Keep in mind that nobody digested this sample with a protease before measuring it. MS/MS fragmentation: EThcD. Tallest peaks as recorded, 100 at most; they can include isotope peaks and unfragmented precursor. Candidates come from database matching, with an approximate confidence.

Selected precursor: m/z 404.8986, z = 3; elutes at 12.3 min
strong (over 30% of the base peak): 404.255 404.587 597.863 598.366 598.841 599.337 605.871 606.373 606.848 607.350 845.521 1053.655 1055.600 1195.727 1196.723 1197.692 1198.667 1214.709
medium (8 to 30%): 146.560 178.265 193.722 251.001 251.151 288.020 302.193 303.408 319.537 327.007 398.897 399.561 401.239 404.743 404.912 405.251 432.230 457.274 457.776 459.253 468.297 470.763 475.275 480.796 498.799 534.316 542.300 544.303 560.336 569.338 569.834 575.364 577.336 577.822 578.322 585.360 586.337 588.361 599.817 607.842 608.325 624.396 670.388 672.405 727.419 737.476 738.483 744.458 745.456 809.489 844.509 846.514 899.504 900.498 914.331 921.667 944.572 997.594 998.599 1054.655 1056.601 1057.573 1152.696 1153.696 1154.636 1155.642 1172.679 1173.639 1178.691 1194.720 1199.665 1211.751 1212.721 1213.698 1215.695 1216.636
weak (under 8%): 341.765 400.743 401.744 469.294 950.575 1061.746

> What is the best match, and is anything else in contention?
EAVPGAKGATRR
Est. probability: 0.99

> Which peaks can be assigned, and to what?
y5 at 560.34; y9(2+) at 457.27; z5 at 544.30; z6 +K at 672.41; z8(2+) +GA at 400.74; z10(2+) +VP at 498.80; z11(2+) +A at 534.32; c6 at 542.30; c7 +K at 670.39; c8 +G at 727.42; c10 +AT at 899.50; c11 +R at 1055.60; z7+H at 744.46; z10+H at 997.59; precursor-H2O(3+) at 398.90; precursor(2+) at 606.85; y9(2+) iso1 at 457.78; precursor(2+) iso1 at 607.35; z7+H iso1 at 745.46; z10+H iso1 at 998.60; c11 iso1 at 1056.60

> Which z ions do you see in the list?
z5, z6, z8, z10 and z11.